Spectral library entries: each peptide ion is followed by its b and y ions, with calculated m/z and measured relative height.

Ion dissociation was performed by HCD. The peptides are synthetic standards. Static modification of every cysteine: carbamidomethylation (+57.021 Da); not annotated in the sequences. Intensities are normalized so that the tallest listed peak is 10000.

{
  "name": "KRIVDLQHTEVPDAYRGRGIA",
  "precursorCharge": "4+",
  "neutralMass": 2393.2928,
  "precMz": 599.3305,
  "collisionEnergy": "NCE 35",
  "mz_array": [432.246, 702.865, 612.383, 652.341, 771.395, 514.599, 587.820, 538.286, 853.525, 495.796, 473.283, 610.841, 396.727, 725.467, 546.320, 589.313, 660.375, 306.695, 363.237, 427.266, 497.356, 594.980, 766.415, 285.203, 863.485, 203.139, 489.759, 835.424],
  "intensity_array": [10000, 6201, 3799, 3401, 2700, 2500, 2400, 1899, 1801, 1600, 1400, 1100, 800, 800, 700, 600, 600, 500, 500, 500, 400, 400, 400, 300, 200, 100, 100, 100],
  "ion": ["y8^2", "y13^2", "b5", "y12^2", "y14^2", "y14^3", "y11^2", "y10^2", "b7", "b8^2", "y5", "b10^2", "y7^2", "b6", "b9^2", "b15^3", "b11^2", "b5^2", "b6^2", "b7^2", "b4", "y16^3", "b13^2", "b2", "y8", "y2", "y9^2", "y15^2"]
}

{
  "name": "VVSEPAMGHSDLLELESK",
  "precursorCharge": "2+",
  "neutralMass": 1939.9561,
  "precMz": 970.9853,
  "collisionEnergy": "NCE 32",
  "mz_array": [763.880, 1526.752, 234.145, 199.144, 1227.622, 871.917, 1033.541, 286.176, 476.271, 363.187, 1170.600, 147.113, 605.314, 679.835, 1742.827, 1429.699, 718.398, 1358.662, 1465.699, 831.482, 415.219, 715.353, 1223.573, 908.429, 946.509, 921.451, 1707.826, 583.309, 585.804, 828.401, 1110.488, 995.461, 1578.783],
  "intensity_array": [10000, 5000, 4399, 4199, 3999, 3000, 2300, 2200, 2100, 1500, 1400, 1300, 1300, 1300, 1200, 1000, 900, 900, 900, 800, 700, 700, 700, 600, 600, 500, 500, 400, 400, 400, 400, 300, 300],
  "ion": ["y14^2", "y14", "y2", "b2", "y11", "y16^2", "y9", "b3", "y4", "y3", "y10", "y1", "y5", "y12^2", "y16", "y13", "y6", "y12", "b14", "y7", "b4", "y13^2", "b12", "b9", "y8", "y17^2", "b16", "b6", "y10^2", "y15^2", "b11", "b10", "b15"]
}

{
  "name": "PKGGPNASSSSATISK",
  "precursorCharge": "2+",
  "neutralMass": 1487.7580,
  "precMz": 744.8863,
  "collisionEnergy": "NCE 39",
  "mz_array": [234.145, 226.155, 147.113, 347.229, 867.442, 448.277, 622.331, 1263.618, 1142.544, 1041.496, 283.176, 709.363, 519.314, 693.378, 780.410, 551.294, 938.479, 696.360, 883.427, 606.346, 796.395, 340.198, 1052.522, 1206.596],
  "intensity_array": [10000, 3899, 3301, 1899, 1600, 1500, 1500, 1500, 1400, 1300, 1200, 900, 800, 800, 800, 700, 700, 600, 600, 500, 500, 400, 400, 400],
  "ion": ["y2", "b2", "y1", "y3", "y9", "y4", "b7", "y14", "b13", "b12", "b3", "b8", "y5", "y7", "y8", "b6", "y10", "y15^2", "b10", "y6", "b9", "b4", "y11", "y13"]
}

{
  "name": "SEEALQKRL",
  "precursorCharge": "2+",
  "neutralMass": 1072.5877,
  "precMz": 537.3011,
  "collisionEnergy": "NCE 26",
  "mz_array": [429.264, 857.520, 728.478, 217.082, 544.357, 657.441, 346.124, 417.162, 471.754, 364.742, 416.298, 288.203, 493.785, 530.246, 658.304, 329.224, 132.102],
  "intensity_array": [10000, 8599, 7700, 7598, 6401, 5801, 4299, 3899, 3701, 3401, 2700, 2100, 2100, 1700, 500, 400, 300],
  "ion": ["y7^2", "y7", "y6", "b2", "y4", "y5", "b3", "b4", "b8^2", "y6^2", "y3", "y2", "y8^2", "b5", "b6", "y5^2", "y1"]
}

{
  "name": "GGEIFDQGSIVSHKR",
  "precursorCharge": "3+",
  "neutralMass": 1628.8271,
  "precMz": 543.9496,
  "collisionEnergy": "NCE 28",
  "mz_array": [637.336, 693.878, 563.802, 244.093, 506.288, 115.050, 527.305, 357.177, 442.259, 626.373, 883.511, 758.399, 175.119, 440.273, 504.245, 739.457, 303.214, 826.489, 1011.569, 1126.596],
  "intensity_array": [10000, 3401, 3201, 3000, 1700, 1000, 700, 600, 600, 600, 600, 500, 400, 200, 200, 200, 100, 100, 100, 100],
  "ion": ["y11^2", "y12^2", "y10^2", "b3", "y9^2", "b2", "y4", "b4", "y8^2", "y5", "y8", "y13^2", "y1", "y3", "b5", "y6", "y2", "y7", "y9", "y10"]
}

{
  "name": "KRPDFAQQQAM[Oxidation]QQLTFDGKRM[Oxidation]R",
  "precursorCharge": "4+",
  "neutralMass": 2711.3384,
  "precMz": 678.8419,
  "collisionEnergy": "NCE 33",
  "mz_array": [807.398, 715.389, 843.447, 698.362, 175.119, 634.332, 871.427, 332.190, 422.227, 486.257, 497.283, 771.879, 570.303, 644.352, 663.372, 285.203, 358.198, 550.286, 971.506, 585.804, 935.457, 513.761, 596.633, 659.322],
  "intensity_array": [10000, 6772, 6450, 6128, 5483, 5161, 4839, 4194, 4194, 4194, 4194, 3872, 3225, 3225, 3225, 2258, 2258, 2258, 2258, 1936, 1936, 1613, 1613, 1290],
  "ion": ["y13^2", "b6", "b7", "y11^2", "y1", "y10^2", "y14^2", "y5^2", "b7^2", "b8^2", "b4", "y12^2", "y9^2", "b5", "y5", "b2", "b6^2", "b9^2", "b8", "b10^2", "y15^2", "y8^2", "b15^3", "b11^2"]
}

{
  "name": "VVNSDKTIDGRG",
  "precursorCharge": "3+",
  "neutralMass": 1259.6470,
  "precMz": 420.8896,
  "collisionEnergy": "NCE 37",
  "mz_array": [618.321, 289.162, 517.273, 404.189, 746.416, 861.442, 531.762, 199.144, 948.474, 474.741, 373.711, 232.140, 431.225, 581.297, 1062.517, 515.246, 744.389],
  "intensity_array": [10000, 9502, 4800, 3601, 2700, 1801, 1500, 1300, 1200, 1100, 1000, 400, 400, 400, 200, 100, 100],
  "ion": ["y6", "y3", "y5", "y4", "y7", "y8", "y10^2", "b2", "y9", "y9^2", "y7^2", "y2", "y8^2", "y11^2", "y10", "b5", "b7"]
}

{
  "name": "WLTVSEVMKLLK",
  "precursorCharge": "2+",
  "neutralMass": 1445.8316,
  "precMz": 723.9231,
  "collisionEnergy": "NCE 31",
  "mz_array": [1147.676, 947.559, 300.171, 401.218, 1046.628, 574.341, 147.113, 860.527, 630.883, 731.485, 632.416, 260.197, 1260.760, 373.281, 501.376, 1187.649, 474.283, 1300.733, 523.818, 815.430, 500.287, 1074.565],
  "intensity_array": [10000, 6001, 5200, 3201, 2900, 2400, 1801, 1700, 1500, 1300, 1200, 1100, 1000, 900, 900, 600, 500, 400, 300, 200, 100, 100],
  "ion": ["y10", "y8", "b2", "b3", "y9", "y10^2", "y1", "y7", "y11^2", "y6", "y5", "y2", "y11", "y3", "y4", "b10", "y8^2", "b11", "y9^2", "b7", "b4", "b9"]
}

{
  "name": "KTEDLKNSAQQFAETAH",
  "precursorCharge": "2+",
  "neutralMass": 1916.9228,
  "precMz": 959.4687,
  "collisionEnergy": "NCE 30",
  "mz_array": [156.077, 227.114, 328.162, 474.219, 715.398, 457.204, 528.241, 587.304, 1203.539, 881.934, 675.310, 895.421, 1089.496, 846.415, 1002.464, 803.368, 844.897, 987.511, 722.863, 829.441, 1115.569, 1331.634, 359.193, 931.427, 795.892, 916.473, 1243.628, 731.370, 780.376, 1390.696, 230.150, 666.321, 695.852, 1444.718, 622.318, 1461.733],
  "intensity_array": [10000, 3701, 3501, 3301, 2300, 2100, 2100, 2100, 2000, 1899, 1801, 1700, 1500, 1000, 1000, 900, 900, 900, 800, 800, 800, 800, 700, 700, 600, 600, 600, 500, 400, 400, 300, 300, 300, 300, 200, 100],
  "ion": ["y1", "y2", "y3", "b4", "b6", "y4", "y5", "b5", "y11", "b16^2", "y6", "y16^2", "y10", "b15^2", "y9", "y7", "y15^2", "b9", "y13^2", "b7", "b10", "y12", "b3", "y8", "b14^2", "b8", "b11", "b13^2", "y14^2", "b12", "b2", "y12^2", "b12^2", "y13", "b11^2", "b13"]
}

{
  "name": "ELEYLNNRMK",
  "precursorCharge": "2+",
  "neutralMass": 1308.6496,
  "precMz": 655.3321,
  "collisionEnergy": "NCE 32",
  "mz_array": [662.340, 938.488, 775.424, 1067.530, 243.134, 534.269, 372.177, 469.747, 548.297, 590.811, 147.113, 388.216, 278.153, 434.254, 1032.511, 535.240, 1163.551, 516.759, 648.324, 1180.614, 331.674],
  "intensity_array": [10000, 9399, 9199, 7598, 5498, 3601, 3501, 3301, 2200, 2100, 1100, 900, 700, 700, 700, 600, 500, 400, 300, 300, 100],
  "ion": ["y5", "y7", "y6", "y8", "b2", "y8^2", "b3", "y7^2", "y4", "y9^2", "y1", "y6^2", "y2", "y3", "b8", "b4", "b9", "b8^2", "b5", "y9", "y5^2"]
}

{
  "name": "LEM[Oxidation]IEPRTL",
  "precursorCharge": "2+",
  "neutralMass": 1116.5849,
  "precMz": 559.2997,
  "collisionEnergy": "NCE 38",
  "mz_array": [486.303, 728.430, 615.346, 243.134, 390.169, 875.466, 1004.508, 389.251],
  "intensity_array": [10000, 3601, 2700, 2100, 1300, 1200, 400, 200],
  "ion": ["y4", "y6", "y5", "b2", "b3", "y7", "y8", "y3"]
}

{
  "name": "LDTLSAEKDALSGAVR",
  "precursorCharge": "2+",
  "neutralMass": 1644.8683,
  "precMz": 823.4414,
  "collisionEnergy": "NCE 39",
  "mz_array": [673.399, 229.118, 1203.633, 788.426, 330.166, 916.521, 175.119, 1116.601, 1045.564, 489.278, 602.362, 402.246, 458.764, 1316.717, 274.187, 345.224, 658.862],
  "intensity_array": [10000, 7798, 6899, 6401, 5801, 5098, 4099, 3799, 3501, 2600, 1400, 1100, 600, 600, 300, 200, 200],
  "ion": ["y7", "b2", "y12", "y8", "b3", "y9", "y1", "y11", "y10", "y5", "y6", "y4", "y9^2", "y13", "y2", "y3", "y13^2"]
}